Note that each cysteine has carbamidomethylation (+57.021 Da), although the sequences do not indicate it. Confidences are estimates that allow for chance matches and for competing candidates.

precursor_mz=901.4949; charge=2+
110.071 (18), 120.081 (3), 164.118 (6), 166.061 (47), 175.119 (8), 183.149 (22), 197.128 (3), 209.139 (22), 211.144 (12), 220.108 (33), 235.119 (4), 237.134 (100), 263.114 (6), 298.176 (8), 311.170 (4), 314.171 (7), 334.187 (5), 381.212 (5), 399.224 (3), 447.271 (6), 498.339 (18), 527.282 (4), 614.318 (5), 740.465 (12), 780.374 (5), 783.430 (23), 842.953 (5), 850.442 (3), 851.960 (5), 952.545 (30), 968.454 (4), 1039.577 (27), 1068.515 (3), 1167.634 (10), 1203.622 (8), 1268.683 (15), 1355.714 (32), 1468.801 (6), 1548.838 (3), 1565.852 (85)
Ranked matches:
* VHPISTQSPDLEPILR (0.99)
PTMs: none; Elemental formula: C80H132N22O25; Calculated mass: 1800.9734 Da; From protein: Kininogen-1 (KNG1, P01042); Protein's organism: Homo sapiens; Residues the ladder does not order: P9-D10, L11-E12, P13-L15
Interpreted peaks:
175.119 → y1
498.339 → y4
740.465 → y6
952.545 → y8
1039.577 → y9
1167.634 → y10
1268.683 → y11
1355.714 → y12
1468.801 → y13
1565.852 → y14
783.430 → y14++
851.960 → y15++
237.134 → b2
334.187 → b3
447.271 → b4
850.442 → b8
1548.838 → y14-NH3
842.953 → y15-H2O++
209.139 → a2
183.149 → internal-PI-CO
211.144 → internal-PI
235.119 → internal-HP
298.176 → internal-PIS
399.224 → internal-PIST
527.282 → internal-PISTQ
614.318 → internal-PISTQS
110.071 → imm(H)

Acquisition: The sample originates from Homo sapiens. Development of a rapid single-run LC-MS workflow (plasma proteome profiling) to quantify hundreds of plasma proteomes, including from finger-prick blood, with 20 min gradients. Runs include reproducibility replicates, repeated sampling of individuals over days and times of day, serum from individuals over time, dilution and contamination tests, and pre-fractionated plasma for a deep reference proteome. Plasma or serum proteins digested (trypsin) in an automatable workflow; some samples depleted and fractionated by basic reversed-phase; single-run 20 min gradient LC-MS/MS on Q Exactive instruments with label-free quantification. Experimental condition: extract: depleted plasma, basic reversed-phase peptide fraction; fraction: 8. MS2 fragmentation method: HCD.